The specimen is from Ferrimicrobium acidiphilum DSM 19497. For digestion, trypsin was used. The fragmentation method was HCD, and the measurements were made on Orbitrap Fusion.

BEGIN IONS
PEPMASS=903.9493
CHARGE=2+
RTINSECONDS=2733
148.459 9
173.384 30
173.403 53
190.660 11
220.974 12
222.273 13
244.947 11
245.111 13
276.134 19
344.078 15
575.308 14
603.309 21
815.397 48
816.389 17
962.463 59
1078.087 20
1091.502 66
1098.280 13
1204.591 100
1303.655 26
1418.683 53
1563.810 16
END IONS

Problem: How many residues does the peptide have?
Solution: It has 16 residues.

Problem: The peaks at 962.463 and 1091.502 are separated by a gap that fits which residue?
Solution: Gap of 129.039 observed, consistent with residue mass 129.043 for glutamate (E).

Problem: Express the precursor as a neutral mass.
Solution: The m/z less the proton mass (1.00728), all multiplied by 2, is 1805.884 Da.

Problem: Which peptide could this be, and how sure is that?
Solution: FGALDVLEFGELDRPE, near certain

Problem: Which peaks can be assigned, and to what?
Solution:
245.11 → y2
276.13 → b3
603.31 → b6
815.40 → y7
962.46 → y8
1091.50 → y9
1204.59 → y10
1303.66 → y11
1418.68 → y12

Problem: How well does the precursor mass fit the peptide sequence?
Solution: We calculate m/z 903.9491, so the error is +0.3 ppm.

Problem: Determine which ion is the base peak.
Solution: That peak, m/z 1204.591, is y10: the last 10 residues (LEFGELDRPE), charge 1+.

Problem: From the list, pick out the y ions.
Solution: y2, y7, y8, y9, y10, y11 and y12.

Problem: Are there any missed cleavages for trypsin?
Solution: Zero missed sites.